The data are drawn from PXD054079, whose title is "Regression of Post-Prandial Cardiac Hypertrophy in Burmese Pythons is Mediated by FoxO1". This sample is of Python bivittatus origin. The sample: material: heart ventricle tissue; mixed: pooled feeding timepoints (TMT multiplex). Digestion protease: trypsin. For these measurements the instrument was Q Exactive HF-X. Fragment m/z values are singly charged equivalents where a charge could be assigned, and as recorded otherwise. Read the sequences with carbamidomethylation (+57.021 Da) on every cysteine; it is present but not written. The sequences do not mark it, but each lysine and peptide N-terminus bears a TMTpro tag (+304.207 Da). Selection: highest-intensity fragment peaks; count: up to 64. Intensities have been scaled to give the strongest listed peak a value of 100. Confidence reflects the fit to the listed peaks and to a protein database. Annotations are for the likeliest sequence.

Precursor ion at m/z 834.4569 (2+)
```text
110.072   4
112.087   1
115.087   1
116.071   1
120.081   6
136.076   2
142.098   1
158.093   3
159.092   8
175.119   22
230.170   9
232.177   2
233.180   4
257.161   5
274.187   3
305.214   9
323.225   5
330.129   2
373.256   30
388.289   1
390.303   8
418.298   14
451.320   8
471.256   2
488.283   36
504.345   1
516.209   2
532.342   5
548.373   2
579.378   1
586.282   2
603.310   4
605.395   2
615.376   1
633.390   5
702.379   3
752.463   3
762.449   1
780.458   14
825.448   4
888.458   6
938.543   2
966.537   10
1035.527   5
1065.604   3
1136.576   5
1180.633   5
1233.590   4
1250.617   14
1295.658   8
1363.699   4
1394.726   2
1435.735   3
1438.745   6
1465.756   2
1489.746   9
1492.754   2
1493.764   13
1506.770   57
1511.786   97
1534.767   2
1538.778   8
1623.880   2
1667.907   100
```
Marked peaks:
ion	m/z
immonium R-NH3	112.09
immonium F	120.08
y1-NH3	158.09
immonium W	159.09
y1	175.12
y2-NH3	257.16
y2	274.19
tag ion	305.21
internal VDD	330.13
y3	373.26
a1	390.30
b1	418.30
y4-NH3	471.26
y4	488.28
a2	504.35
internal WVDD	516.21
b2	532.34
y5-NH3	586.28
y5	603.31
a3	605.40
b3-H2O	615.38
b3	633.39
y6	702.38
a4	752.46
b4-H2O	762.45
b4	780.46
prec-H2O++	825.45
y7	888.46
a5	938.54
b5	966.54
y8	1035.53
b6	1065.60
y9	1136.58
b7	1180.63
y10-NH3	1233.59
y10	1250.62
b8	1295.66
b9	1394.73
prec	1667.91
Best candidate: LNTFWVDDVVR (prob. 0.99)
Modified residues: only the fixed ones; Elemental formula: C71[13C]7H119N17[15N]2O21; Calculated monoisotopic mass: 1666.9003 Da; Share of listed intensity explained: 59%; Backbone bonds with an ion: 10 of 10; Protein match: E3 ubiquitin-protein ligase MIB2 (MIB2, A0A9F2WA92); Observed mass: 1666.899 Da; Order not shown by the fragments: none